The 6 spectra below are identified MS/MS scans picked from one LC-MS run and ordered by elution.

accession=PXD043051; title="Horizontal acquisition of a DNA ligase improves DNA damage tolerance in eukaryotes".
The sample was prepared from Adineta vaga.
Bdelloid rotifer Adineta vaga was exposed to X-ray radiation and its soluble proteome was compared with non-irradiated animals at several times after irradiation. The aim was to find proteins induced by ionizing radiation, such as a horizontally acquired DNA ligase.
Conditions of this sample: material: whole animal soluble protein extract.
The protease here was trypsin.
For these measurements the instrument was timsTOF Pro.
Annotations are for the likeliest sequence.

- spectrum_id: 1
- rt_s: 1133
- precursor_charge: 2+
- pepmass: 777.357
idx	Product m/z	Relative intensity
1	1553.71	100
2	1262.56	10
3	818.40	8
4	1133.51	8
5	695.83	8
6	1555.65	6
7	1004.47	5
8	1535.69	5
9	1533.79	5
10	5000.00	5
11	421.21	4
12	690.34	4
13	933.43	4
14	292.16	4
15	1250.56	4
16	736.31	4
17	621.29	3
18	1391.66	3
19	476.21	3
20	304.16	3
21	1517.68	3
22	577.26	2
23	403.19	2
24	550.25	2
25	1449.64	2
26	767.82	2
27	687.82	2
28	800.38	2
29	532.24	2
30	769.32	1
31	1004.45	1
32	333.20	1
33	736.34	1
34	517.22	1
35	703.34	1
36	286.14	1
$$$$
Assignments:
304.16 → y2 +ER
476.21 → y4 +GD
577.26 → y5 +T
690.34 → y6 +L
818.40 → y7 +Q
933.43 → y8 +D
1004.47 → y9 +A
1133.51 → y10 +E
1262.56 → y11 +E
695.83 → y12(2+) +K
292.16 → b2 +YK
421.21 → b3 +E
550.25 → b4 +E
621.29 → b5 +A
736.31 → b6 +D
1250.56 → b11
800.38 → y7-H2O
403.19 → b3-H2O
532.24 → b4-H2O
1553.71 → parent
Proposed peptide: YKEEADQLTGDER, probability 0.99

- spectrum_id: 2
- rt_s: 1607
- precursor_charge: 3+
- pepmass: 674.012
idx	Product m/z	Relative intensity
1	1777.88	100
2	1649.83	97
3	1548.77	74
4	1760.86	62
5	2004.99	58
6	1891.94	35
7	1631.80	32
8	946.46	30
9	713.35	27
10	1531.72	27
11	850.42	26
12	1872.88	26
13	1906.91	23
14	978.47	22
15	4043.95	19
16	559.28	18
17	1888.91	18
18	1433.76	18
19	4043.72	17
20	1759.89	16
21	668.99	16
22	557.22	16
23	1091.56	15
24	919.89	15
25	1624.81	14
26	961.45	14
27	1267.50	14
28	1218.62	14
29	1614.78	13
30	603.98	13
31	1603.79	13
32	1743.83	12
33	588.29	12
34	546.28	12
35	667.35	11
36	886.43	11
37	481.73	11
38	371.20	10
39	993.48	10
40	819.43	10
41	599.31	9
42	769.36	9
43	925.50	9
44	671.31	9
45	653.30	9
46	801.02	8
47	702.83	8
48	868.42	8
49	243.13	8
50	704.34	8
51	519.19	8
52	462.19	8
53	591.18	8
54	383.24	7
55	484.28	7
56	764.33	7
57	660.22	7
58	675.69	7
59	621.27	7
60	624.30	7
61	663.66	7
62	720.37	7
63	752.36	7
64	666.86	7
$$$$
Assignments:
383.24 → y3 +HVK
599.31 → y5 +ES
713.35 → y6 +N
850.42 → y7 +H
978.47 → y8 +Q
1091.56 → y9 +L
546.28 → y9(2+)
666.86 → y11(2+) +QL
1433.76 → y12 +T
1548.77 → y13 +D
1649.83 → y14 +T
1777.88 → y15 +Q
1906.91 → y16 +E
243.13 → b2 +LE
371.20 → b3 +Q
961.45 → y8-NH3
1631.80 → y14-H2O
1759.89 → y15-H2O
1760.86 → y15-NH3
1888.91 → y16-H2O
Proposed peptide: LEQTDTQLLQHNESHVK, probability 0.99

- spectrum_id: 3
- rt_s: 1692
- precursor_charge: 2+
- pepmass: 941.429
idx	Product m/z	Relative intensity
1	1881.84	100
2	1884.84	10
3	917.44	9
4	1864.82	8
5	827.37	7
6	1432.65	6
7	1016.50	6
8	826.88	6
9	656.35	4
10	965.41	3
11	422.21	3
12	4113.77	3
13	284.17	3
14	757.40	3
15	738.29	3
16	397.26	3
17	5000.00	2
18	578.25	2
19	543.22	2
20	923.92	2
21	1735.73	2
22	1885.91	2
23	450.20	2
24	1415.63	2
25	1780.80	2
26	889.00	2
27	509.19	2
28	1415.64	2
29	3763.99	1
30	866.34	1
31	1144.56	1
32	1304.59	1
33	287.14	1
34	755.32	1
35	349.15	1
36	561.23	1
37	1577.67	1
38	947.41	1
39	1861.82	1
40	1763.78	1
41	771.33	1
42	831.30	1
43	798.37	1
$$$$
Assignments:
284.17 → y2 +HK
397.26 → y3 +I
656.35 → y5 +C(cam)V
757.40 → y6 +T
917.44 → y7 +C(cam)
1016.50 → y8 +V
1144.56 → y9 +Q
1304.59 → y10 +C(cam)
1432.65 → y11 +Q
798.37 → y12(2+) +Y
826.88 → y13(2+) +G
1780.80 → y14 +Q
287.14 → b3 +TQG
450.20 → b4 +Y
578.25 → b5 +Q
738.29 → b6 +C(cam)
866.34 → b7 +Q
965.41 → b8 +V
1735.73 → b14
1415.63 → y11-NH3
1763.78 → y14-NH3
561.23 → b5-NH3
947.41 → b8-H2O
422.21 → a4
1881.84 → parent
349.15 → int. QGY
509.19 → int. GYQC(cam)
827.37 → y13(2+) isotope
Proposed peptide: TQGYQC(cam)QVC(cam)TC(cam)VIHK, probability 0.99

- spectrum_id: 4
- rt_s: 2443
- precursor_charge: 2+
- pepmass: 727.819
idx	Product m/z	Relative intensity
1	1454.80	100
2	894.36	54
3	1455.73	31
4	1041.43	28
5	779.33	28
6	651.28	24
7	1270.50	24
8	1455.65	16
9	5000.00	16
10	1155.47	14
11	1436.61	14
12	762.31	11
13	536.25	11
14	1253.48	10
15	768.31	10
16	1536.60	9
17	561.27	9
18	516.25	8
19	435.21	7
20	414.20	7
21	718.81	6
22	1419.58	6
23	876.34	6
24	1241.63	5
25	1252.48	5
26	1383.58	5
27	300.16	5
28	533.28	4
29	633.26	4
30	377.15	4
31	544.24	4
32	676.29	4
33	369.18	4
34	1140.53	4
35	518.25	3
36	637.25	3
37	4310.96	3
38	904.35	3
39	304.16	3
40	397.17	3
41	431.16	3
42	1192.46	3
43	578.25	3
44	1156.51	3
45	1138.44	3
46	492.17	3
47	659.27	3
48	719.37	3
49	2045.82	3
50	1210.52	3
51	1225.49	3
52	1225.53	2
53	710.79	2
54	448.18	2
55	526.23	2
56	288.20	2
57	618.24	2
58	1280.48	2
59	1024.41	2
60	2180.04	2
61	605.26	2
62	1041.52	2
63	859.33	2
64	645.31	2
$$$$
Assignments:
304.16 → y2 +ER
435.21 → y3 +M
536.25 → y4 +T
651.28 → y5 +D
779.33 → y6 +Q
894.36 → y7 +D
1041.43 → y8 +F
1155.47 → y9 +N
578.25 → y9(2+)
1270.50 → y10 +D
1383.58 → y11 +L
300.16 → b3 +ALD
414.20 → b4 +N
561.27 → b5 +F
676.29 → b6 +D
518.25 → y4-H2O
762.31 → y6-NH3
876.34 → y7-H2O
1024.41 → y8-NH3
1138.44 → y9-NH3
1252.48 → y10-H2O
1253.48 → y10-NH3
397.17 → b4-NH3
544.24 → b5-NH3
659.27 → b6-NH3
718.81 → parent-H2O(2+)
377.15 → int. DNF
492.17 → int. DNFD
Proposed peptide: ALDNFDQDTMER, probability 0.99

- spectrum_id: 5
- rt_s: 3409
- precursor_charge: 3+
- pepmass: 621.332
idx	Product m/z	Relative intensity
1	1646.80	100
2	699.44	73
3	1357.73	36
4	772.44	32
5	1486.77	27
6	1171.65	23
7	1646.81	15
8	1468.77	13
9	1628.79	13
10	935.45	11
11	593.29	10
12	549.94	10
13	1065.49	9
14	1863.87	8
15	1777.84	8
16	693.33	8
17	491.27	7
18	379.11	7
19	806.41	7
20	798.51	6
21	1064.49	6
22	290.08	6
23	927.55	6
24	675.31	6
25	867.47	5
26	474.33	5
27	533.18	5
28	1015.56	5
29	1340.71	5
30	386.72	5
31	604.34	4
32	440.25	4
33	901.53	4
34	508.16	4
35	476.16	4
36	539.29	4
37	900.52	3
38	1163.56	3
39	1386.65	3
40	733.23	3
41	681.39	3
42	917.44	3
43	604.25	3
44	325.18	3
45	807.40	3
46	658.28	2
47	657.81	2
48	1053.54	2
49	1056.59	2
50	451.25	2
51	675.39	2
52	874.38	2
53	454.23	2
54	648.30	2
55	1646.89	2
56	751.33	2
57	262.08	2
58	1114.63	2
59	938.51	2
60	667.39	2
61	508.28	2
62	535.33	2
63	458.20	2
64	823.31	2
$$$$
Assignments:
474.33 → y4
699.44 → y6 +PQ
798.51 → y7 +V
927.55 → y8 +E
1056.59 → y9 +E
693.33 → b6
806.41 → b7 +L
935.45 → b8 +E
1064.49 → b9 +E
1163.56 → b10 +V
1486.77 → y13-NH3
675.31 → b6-H2O
917.44 → b8-H2O
440.25 → int. PQLT
454.23 → int. EVPQ
Proposed peptide: TKENGYLEEVPQLTIK, probability 0.90

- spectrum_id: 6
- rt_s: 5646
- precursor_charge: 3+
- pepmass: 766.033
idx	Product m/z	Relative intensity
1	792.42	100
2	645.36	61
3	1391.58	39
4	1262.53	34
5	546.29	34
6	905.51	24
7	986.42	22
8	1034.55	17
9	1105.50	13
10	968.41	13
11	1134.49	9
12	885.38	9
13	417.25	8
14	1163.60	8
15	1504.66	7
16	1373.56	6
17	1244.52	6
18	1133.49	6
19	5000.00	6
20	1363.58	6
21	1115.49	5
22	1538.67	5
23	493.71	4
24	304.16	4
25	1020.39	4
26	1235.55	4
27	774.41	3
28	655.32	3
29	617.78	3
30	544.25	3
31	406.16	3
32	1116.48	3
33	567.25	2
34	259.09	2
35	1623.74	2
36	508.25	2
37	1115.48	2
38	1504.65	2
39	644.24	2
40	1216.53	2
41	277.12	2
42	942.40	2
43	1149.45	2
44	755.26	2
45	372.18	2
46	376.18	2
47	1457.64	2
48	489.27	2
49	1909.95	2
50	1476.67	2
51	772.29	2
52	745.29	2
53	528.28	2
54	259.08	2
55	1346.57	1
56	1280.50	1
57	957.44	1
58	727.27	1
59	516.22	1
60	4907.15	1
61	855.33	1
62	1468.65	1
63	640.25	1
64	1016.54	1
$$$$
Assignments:
304.16 → y2 +ER
417.25 → y3 +L
546.29 → y4 +E
645.36 → y5 +V
792.42 → y6 +F
905.51 → y7 +L
1034.55 → y8 +E
1163.60 → y9 +E
508.25 → b4
655.32 → b5 +F
885.38 → b7 +DD
986.42 → b8 +T
493.71 → b8(2+)
1133.49 → b9 +F
567.25 → b9(2+)
1262.53 → b10 +E
1391.58 → b11 +E
1504.66 → b12 +L
528.28 → y4-H2O
774.41 → y6-H2O
1016.54 → y8-H2O
1623.74 → y13-H2O
968.41 → b8-H2O
1115.48 → b9-H2O
1244.52 → b10-H2O
1373.56 → b11-H2O
1105.50 → a9
1363.58 → a11
1476.67 → a12
259.09 → int. EE
277.12 → int. FE
372.18 → int. EEL
376.18 → int. FVE
406.16 → int. FEE
489.27 → int. ELFV
1116.48 → b9-H2O isotope
Proposed peptide: IQEHFDDTFEELFVELER, probability 0.99